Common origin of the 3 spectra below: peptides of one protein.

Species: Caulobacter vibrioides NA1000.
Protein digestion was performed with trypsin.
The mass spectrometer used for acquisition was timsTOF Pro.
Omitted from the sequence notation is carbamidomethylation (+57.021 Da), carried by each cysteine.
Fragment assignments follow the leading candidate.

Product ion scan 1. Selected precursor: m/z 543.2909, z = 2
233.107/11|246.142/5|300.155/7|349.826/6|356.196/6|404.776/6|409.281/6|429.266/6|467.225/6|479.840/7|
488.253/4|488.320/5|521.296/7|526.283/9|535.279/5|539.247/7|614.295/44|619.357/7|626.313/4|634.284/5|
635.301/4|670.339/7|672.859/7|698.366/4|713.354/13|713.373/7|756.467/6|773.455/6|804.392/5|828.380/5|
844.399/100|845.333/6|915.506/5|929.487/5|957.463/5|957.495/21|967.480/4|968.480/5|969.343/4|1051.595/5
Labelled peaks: b3-NH3 at 356.20, y3 at 467.23, VFYE internal at 539.25, y4 at 614.30, b5 at 619.36, y5 at 713.35, y6 at 844.40, y7 at 957.50
Call: KLMVFYER
ID confidence: 99%
Other possibilities: none close

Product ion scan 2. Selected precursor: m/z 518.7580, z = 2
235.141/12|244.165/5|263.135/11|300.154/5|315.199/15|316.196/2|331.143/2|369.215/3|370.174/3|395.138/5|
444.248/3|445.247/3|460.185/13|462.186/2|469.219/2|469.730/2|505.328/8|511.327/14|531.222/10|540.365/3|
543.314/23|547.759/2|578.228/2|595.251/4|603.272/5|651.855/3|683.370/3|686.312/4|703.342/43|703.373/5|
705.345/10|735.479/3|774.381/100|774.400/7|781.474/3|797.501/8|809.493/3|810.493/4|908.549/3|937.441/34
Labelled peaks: a2 at 235.14, y2 at 244.17, b2 at 263.14, VEA internal at 300.15, y3 at 315.20, ACV internal at 331.14, YAC internal at 395.14, y4 at 444.25, ACVE internal at 460.19, y8 2+ at 469.22, y5 at 543.31, y6-NH3 at 686.31, y6 at 703.34, y7 at 774.38, y8 at 937.44
Call: VYACVEAPK
ID confidence: 99%
Other possibilities: none close

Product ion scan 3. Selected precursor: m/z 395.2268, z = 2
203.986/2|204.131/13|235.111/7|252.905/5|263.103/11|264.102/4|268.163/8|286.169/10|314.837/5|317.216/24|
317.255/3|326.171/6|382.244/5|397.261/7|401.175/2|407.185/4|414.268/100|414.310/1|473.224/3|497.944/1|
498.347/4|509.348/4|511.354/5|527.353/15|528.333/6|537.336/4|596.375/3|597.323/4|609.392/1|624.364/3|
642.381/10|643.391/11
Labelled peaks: y2 at 204.13, a2 at 235.11, b2 at 263.10, PLG internal at 268.16, y3 at 317.22, DIP internal at 326.17, y4 at 414.27, y5 at 527.35, y6-H2O at 624.36, y6 at 642.38
Call: FDIPLGK
ID confidence: 99%
Other possibilities: none close

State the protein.
NADH-quinone oxidoreductase subunit D (nuoD, Q9A6X4).

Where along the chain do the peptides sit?
KLMVFYER (142-149), FDIPLGK (249-255), VYACVEAPK (331-339).

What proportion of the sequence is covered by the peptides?
6% of the protein: 24 of 398 residues.